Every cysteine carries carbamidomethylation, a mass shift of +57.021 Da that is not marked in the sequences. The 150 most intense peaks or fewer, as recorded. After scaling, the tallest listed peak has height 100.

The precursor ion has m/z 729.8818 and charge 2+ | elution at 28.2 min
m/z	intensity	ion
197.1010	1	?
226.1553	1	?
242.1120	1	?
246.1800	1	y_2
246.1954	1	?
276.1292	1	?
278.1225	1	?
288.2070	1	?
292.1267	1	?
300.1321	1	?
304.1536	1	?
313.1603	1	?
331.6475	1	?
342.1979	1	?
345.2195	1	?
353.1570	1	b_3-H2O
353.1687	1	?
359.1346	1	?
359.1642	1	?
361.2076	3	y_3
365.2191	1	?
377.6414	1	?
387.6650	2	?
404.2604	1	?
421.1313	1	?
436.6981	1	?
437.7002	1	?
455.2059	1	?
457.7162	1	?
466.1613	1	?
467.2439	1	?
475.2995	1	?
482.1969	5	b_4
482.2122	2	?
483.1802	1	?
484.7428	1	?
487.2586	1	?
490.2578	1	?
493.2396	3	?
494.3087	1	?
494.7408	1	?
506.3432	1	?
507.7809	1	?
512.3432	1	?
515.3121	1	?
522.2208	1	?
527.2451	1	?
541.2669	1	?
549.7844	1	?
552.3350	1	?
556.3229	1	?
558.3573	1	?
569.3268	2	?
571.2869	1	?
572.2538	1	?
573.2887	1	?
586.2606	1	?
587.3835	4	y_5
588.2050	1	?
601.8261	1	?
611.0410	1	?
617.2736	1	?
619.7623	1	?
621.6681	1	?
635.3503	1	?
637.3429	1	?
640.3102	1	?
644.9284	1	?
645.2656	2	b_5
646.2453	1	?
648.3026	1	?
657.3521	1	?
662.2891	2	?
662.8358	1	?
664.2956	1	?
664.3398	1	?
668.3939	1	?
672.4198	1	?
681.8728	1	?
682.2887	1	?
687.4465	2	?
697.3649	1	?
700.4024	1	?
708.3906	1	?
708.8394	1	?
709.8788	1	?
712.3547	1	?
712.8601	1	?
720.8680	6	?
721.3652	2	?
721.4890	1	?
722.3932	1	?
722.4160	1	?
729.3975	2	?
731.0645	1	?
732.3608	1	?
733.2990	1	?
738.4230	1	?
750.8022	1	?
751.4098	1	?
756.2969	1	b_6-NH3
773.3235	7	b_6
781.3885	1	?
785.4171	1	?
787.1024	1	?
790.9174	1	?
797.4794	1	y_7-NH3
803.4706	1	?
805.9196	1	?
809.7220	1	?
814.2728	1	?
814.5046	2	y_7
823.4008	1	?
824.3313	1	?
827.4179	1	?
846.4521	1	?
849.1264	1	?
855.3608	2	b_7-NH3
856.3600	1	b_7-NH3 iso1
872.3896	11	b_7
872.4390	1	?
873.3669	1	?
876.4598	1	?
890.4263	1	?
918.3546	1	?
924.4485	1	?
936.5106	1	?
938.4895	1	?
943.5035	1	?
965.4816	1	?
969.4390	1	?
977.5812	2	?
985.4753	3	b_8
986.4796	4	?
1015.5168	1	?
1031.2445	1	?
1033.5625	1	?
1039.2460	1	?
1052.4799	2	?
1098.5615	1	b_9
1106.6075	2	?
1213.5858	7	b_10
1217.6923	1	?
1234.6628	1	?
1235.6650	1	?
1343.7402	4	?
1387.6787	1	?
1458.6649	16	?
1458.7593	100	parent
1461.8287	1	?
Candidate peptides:
1) QNQE(-h2o)YQVLLDVK [0.40]

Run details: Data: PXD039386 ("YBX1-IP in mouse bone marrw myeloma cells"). The sample was sourced from Mus musculus. Conditions of this sample: material: bone marrow myeloma cells; treatment: immunoprecipitation with anti-YBX1 antibody; extract: YBX1 immunoprecipitate, in-gel trypsin digest. Peptides were generated by digestion with trypsin. These are CID spectra acquired on Q Exactive HF.